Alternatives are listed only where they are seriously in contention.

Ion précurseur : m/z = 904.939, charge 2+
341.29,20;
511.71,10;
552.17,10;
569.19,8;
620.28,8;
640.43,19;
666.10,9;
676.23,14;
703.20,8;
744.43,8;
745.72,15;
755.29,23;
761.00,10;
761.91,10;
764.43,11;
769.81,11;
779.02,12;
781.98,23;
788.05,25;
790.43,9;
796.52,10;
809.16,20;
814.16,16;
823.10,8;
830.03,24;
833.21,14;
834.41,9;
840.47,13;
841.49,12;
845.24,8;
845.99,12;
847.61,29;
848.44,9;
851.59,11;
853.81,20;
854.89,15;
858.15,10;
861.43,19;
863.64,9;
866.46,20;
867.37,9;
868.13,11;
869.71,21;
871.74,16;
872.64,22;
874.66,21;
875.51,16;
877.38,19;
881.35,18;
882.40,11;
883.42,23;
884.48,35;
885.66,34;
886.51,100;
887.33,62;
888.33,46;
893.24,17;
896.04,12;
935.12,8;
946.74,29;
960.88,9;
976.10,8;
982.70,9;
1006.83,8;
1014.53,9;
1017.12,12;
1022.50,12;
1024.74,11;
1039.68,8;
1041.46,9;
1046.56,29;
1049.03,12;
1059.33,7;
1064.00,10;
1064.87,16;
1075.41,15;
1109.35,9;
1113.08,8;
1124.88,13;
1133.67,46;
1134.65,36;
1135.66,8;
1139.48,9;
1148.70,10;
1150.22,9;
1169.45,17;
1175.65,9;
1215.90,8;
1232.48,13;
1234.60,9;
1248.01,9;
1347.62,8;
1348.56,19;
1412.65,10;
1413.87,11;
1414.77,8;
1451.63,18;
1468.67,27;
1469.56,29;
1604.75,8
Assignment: YALNDVSYQDPTTPPK 0.99
Modifications: none
Molecular formula: C81H121N19O28
Backbone bonds with an ion: 9 of 15
Protein match: Monocopper oxidase-like protein SKU5 (KP509_03G066500, A0A8T2V7N8)
Measured neutral mass: 1807.863 Da
Annotation:
341.29 y3
640.43 y6
676.23 b6
755.29 y7
788.05 y14²⁺
866.46 y8-NH3
867.37 y8-NH3 isotope
883.42 y8
896.04 precursor-H2O²⁺
1046.56 y9
1133.67 y10
1134.65 y10 isotope
1169.45 b10
1232.48 y11
1347.62 y12
1451.63 b13-NH3
1468.67 b13
1469.56 b13 isotope

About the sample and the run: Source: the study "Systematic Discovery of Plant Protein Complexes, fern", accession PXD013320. The biological material was derived from Ceratopteris richardii. Conditions of this sample: run type: fraction series; material: frond extract; extract: native extract, size exclusion chromatography. For digestion, trypsin was used. Mass spectrometer used: Orbitrap Fusion. Fragment tolerance: 0.5 m/z.